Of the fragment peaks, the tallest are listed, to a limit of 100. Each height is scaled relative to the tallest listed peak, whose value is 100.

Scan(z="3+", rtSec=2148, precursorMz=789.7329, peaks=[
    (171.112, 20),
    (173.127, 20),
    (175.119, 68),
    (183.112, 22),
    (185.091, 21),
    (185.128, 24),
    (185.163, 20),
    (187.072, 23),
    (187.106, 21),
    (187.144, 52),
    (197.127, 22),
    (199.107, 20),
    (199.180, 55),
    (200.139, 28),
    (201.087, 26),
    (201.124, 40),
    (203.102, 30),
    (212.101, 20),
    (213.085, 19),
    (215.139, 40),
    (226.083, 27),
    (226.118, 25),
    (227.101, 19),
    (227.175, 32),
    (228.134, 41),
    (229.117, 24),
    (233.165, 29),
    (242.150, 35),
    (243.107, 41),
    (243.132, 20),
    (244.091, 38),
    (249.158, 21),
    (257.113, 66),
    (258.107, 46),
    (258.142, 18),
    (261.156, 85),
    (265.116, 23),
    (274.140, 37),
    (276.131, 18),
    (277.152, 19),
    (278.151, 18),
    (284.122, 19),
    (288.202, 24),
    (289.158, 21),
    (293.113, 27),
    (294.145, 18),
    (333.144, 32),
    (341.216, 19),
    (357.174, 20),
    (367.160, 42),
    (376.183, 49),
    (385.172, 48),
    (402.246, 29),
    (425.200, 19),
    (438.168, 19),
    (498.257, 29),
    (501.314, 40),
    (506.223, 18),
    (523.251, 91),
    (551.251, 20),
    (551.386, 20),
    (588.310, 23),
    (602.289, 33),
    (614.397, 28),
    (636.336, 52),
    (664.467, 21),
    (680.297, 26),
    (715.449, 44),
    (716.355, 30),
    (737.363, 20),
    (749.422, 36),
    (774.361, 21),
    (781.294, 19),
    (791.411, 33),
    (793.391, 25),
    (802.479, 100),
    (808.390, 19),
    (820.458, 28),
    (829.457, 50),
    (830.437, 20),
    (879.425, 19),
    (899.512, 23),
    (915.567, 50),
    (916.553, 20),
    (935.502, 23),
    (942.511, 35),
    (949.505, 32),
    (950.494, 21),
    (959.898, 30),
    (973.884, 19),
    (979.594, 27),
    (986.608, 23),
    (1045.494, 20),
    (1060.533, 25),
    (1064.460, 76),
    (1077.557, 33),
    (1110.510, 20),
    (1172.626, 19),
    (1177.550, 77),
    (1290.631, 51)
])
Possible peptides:
1) [+27.9949]-IDQLEGDHQLIQEALIFDNK (confidence 85%)
Modifications: formylation on the N-terminus; Share of listed intensity explained: 29%; Bond coverage: 13 of 19; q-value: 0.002; Protein: Alpha-actinin-1 (ACTN1, P12814); Position in protein: 685-704
Peak labels:
y2 261.156
y3 376.183
y4 523.251
y5 636.336
y6 749.422
y7 820.458
y8 949.505
y9 1077.557
b2 257.113
b3 385.172
b4 498.257
b9 1064.460
b10 1177.550
b11 1290.631
y4-NH3 506.223
y9-NH3 1060.533
y10-H2O 1172.626
b3-H2O 367.160
a2 229.117
a3 357.174

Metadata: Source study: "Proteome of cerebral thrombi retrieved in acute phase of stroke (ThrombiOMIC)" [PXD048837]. Species sampled: Homo sapiens. Conditions of this sample: material: cerebral thrombus; clinical group: acute ischemic stroke with large vessel occlusion; treatment: mechanical thrombectomy; extract: gel portion 130-40 kDa, in-gel tryptic digest. Protease used: trypsin. How were the spectra acquired? On Q Exactive, using HCD.